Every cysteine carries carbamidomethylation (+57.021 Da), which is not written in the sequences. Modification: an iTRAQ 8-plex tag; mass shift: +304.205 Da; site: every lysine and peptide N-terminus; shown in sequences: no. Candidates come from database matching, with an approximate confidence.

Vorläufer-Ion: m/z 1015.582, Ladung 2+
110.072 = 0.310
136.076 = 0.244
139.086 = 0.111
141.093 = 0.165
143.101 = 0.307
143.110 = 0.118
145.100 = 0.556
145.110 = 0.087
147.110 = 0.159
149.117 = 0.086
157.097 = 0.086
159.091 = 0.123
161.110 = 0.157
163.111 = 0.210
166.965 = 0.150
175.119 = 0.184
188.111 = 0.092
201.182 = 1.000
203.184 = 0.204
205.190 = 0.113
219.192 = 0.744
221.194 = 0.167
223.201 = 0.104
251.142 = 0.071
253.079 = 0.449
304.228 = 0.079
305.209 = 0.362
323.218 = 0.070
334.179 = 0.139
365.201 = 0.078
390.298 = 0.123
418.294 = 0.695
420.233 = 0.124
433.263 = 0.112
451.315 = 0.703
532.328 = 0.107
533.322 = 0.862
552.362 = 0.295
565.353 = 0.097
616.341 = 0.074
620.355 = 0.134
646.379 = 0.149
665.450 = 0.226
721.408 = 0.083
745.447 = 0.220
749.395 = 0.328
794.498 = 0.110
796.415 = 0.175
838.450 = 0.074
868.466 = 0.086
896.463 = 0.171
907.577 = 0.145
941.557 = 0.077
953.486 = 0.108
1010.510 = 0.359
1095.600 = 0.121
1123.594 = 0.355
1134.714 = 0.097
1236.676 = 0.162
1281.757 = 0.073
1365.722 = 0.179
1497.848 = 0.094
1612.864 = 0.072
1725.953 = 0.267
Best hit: LDSEFGGILELTK (99%)
Formula: C78[13C]14H152N20[15N]2O28 | Theoretical neutral mass: 2029.1557 Da | Matched intensity: 40% | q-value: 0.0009 | Protein's organism: Penaeus vannamei
What each peak is:
390.298,a1
418.294,b1
451.315,y1
533.322,b2
552.362,y2
620.355,b3
665.450,y3
749.395,b4
794.498,y4
868.466,a5
896.463,b5
907.577,y5
953.486,b6
1010.510,b7
1095.600,a8
1123.594,b8
1134.714,y8
1236.676,b9
1281.757,y9
1365.722,b10
1497.848,y11
1612.864,y12

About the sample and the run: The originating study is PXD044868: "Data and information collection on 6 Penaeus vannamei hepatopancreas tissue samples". Species of origin: Penaeus vannamei. Sample details: material: hepatopancreas; treatment: white spot syndrome virus infection; time: 12 h post infection. Proteolytic enzyme: trypsin. The experiment used Q Exactive HF as its mass spectrometer.